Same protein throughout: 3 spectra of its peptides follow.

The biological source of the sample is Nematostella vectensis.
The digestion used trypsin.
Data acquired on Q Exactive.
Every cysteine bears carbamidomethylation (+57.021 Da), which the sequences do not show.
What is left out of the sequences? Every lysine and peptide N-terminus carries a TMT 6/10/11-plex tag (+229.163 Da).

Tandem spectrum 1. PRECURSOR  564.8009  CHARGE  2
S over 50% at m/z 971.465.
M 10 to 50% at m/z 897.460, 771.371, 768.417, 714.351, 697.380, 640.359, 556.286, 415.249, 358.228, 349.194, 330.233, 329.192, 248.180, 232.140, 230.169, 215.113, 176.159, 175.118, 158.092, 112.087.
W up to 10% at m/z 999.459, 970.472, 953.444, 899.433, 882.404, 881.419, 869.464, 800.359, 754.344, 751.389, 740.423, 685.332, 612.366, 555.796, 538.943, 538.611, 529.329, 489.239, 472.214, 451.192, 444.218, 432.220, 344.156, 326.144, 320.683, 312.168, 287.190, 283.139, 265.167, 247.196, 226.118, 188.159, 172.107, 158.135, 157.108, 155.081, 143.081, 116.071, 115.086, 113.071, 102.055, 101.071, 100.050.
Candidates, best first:
#1 QGPQGAEGR [0.99]
Fragment ions:
- 175.118: y1
- 232.140: y2
- 432.220: y4
- 489.239: y5
- 714.351: y7
- 771.371: y8
- 358.228: b1
- 415.249: b2
- 640.359: b4
- 697.380: b5
- 768.417: b6
- 897.460: b7
- 157.108: y1-H2O
- 158.092: y1-NH3
- 215.113: y2-NH3
- 344.156: y3-NH3
- 472.214: y5-NH3
- 754.344: y8-NH3
- 751.389: b6-NH3
- 330.233: a1
- 612.366: a4
- 740.423: a6
- 869.464: a7
- 555.796: precursor-H2O^2+
- 556.286: precursor-NH3^2+
- 155.081: internal GP
- 226.118: internal PQ
- 283.139: internal GPQ
- 101.071: imm Q
- 102.055: imm E
- 112.087: imm R-NH3
- 230.169: tag ion

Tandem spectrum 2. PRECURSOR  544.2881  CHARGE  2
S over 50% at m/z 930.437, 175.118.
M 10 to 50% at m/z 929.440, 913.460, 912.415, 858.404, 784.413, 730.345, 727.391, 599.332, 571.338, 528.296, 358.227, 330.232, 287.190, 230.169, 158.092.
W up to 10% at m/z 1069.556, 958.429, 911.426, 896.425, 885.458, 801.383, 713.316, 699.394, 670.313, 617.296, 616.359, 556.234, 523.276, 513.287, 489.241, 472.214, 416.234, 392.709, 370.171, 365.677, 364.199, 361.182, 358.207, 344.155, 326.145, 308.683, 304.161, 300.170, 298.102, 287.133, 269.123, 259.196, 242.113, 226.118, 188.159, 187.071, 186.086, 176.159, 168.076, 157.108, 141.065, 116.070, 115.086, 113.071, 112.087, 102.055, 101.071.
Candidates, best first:
#1 GAP(+15.99)GAQGER [0.90]
Fragment ions:
- 175.118: y1
- 304.161: y2
- 361.182: y3
- 489.241: y4
- 617.296: y6
- 730.345: y7
- 365.677: y7^2+
- 801.383: y8
- 287.190: b1
- 358.227: b2
- 528.296: b4
- 599.332: b5
- 727.391: b6
- 784.413: b7
- 913.460: b8
- 157.108: y1-H2O
- 158.092: y1-NH3
- 287.133: y2-NH3
- 344.155: y3-NH3
- 472.214: y4-NH3
- 713.316: y7-NH3
- 896.425: b8-NH3
- 259.196: a1
- 330.232: a2
- 571.338: a5
- 699.394: a6
- 885.458: a8
- 186.086: internal QG
- 187.071: internal GE
- 242.113: internal AP(+15.99)G
- 370.171: internal P(+15.99)GAQ
- 556.234: internal P(+15.99)GAQGE
- 101.071: imm Q
- 102.055: imm E
- 112.087: imm R-NH3
- 230.169: tag ion

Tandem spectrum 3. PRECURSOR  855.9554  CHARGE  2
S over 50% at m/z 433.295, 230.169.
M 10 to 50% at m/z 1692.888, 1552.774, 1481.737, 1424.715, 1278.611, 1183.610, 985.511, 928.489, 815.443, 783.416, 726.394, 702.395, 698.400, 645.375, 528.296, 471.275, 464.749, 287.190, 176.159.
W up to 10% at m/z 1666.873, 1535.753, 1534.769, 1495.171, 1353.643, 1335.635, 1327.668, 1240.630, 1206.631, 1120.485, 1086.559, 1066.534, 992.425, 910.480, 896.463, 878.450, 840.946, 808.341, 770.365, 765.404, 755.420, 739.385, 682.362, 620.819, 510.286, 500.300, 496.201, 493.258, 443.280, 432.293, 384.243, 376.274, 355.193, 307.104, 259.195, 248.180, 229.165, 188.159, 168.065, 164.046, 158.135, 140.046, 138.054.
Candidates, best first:
#1 GPSGPTGP(+15.99)P(+15.99)GPDGK [0.90]
Fragment ions:
- 376.274: y1
- 433.295: y2
- 645.375: y4
- 702.395: y5
- 815.443: y6
- 928.489: y7
- 464.749: y7^2+
- 985.511: y8
- 493.258: y8^2+
- 1086.559: y9
- 1183.610: y10
- 1240.630: y11
- 620.819: y11^2+
- 1327.668: y12
- 1424.715: y13
- 287.190: b1
- 384.243: b2
- 471.275: b3
- 528.296: b4
- 726.394: b6
- 783.416: b7
- 896.463: b8
- 1066.534: b10
- 1278.611: b12
- 1335.635: b13
- 910.480: y7-H2O
- 510.286: b4-H2O
- 765.404: b7-H2O
- 878.450: b8-H2O
- 259.195: a1
- 443.280: a3
- 500.300: a4
- 698.400: a6
- 755.420: a7
- 496.201: internal P(+15.99)P(+15.99)GPD
- 230.169: tag ion

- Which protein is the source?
  Fibrillar collagen NC1 domain-containing protein (NEMVEDRAFT_v1g205652, A7S288).

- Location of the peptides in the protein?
  QGPQGAEGR (409-417), GPSGPTGPPGPDGK (488-501), GAPGAQGER (611-619).

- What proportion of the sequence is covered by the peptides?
  covered=32; length=1448 residues; coverage=2%